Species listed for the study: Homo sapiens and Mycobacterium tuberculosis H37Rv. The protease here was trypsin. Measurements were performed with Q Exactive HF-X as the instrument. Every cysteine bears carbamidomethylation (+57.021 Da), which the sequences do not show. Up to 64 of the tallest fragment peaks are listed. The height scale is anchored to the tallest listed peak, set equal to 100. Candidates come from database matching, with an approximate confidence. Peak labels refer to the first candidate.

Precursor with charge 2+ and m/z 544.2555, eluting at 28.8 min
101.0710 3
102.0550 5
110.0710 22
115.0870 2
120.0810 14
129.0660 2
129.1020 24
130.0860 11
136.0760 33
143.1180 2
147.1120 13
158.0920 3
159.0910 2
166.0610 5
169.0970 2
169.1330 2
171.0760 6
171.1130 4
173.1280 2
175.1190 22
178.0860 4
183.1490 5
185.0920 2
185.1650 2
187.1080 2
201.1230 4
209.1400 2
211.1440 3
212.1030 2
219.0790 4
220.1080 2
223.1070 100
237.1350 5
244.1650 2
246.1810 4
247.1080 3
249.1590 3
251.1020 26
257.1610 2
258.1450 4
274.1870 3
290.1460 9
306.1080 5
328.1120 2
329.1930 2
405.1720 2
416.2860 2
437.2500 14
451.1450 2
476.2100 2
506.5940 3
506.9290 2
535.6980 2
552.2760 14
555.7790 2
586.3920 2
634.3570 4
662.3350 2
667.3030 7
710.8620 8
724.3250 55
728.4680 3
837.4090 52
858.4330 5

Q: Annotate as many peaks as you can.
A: a2+ at 223.1070 | y6+ at 724.3250 | y7+ at 837.4090 | immonium Y at 136.0760 | b2+ at 251.1020 | y1+ at 175.1190 | y4+ at 552.2760 | y3+ at 437.2500 | y5+ at 667.3030 | int LG at 171.1130 | y2+ at 274.1870 | y1-NH3+ at 158.0920 | int LG-CO at 143.1180 | y2-NH3+ at 257.1610 | int GDDY at 451.1450

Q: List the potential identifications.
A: SYLGDDYVR (99%)